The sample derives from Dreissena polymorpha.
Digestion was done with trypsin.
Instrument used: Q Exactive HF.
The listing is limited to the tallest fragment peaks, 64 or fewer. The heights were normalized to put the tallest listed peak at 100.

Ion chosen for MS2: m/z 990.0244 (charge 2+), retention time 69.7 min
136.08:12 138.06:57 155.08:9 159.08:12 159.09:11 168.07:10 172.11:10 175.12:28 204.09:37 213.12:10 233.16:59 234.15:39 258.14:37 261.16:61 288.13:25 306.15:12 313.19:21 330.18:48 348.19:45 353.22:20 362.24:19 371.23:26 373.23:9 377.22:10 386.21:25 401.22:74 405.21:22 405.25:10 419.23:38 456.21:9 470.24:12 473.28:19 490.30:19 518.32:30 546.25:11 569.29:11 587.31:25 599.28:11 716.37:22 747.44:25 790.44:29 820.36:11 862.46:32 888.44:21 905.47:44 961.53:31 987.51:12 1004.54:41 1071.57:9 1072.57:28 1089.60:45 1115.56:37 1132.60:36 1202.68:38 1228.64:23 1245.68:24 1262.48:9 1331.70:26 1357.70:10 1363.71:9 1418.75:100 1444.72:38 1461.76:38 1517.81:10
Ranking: no peptide assigned